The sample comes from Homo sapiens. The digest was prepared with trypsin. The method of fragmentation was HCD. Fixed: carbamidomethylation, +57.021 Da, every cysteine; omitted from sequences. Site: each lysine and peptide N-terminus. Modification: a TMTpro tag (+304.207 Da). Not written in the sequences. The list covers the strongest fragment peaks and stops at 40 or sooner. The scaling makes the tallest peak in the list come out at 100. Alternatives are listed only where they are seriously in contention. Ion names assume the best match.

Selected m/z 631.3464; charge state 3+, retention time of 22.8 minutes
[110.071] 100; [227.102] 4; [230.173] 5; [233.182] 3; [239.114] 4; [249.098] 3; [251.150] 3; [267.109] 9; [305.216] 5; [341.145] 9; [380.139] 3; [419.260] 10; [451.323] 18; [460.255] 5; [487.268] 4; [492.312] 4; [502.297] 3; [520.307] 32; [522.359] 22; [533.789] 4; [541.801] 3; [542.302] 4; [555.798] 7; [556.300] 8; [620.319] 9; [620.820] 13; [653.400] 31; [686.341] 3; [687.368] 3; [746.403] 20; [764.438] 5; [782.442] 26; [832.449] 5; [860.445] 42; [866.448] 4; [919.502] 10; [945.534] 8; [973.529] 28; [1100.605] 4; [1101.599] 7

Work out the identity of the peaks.
- Imm-H, 110.071
- b5, 860.445
- b2, 520.307
- y3, 653.400
- b6, 973.529
- y4, 782.442
- y2, 522.359
- b4, 746.403
- y1, 451.323
- b8++ isotope, 620.820
- y5, 919.502
- b1, 419.260
- int(HE), 267.109
- int(PEN), 341.145
- b8++, 620.319
- b7++ isotope, 556.300
- a6, 945.534
- b7++, 555.798
- a5, 832.449
- y5++, 460.255
- y4-H2O, 764.438
- intact tag, 305.216
- int(HE-CO), 239.114
- a2, 492.312
- int(PE), 227.102
- int(HE-H2O), 249.098
- b2-H2O, 502.297
- int(LH), 251.150

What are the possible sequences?
1) NTPENLHEMAK, probability 0.99

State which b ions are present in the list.
b1, b2, b4, b5, b6, b7 and b8.

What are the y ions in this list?
y1, y2, y3, y4 and y5.

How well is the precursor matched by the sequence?
Using the theoretical m/z of 631.3446, one obtains an error of +2.9 ppm.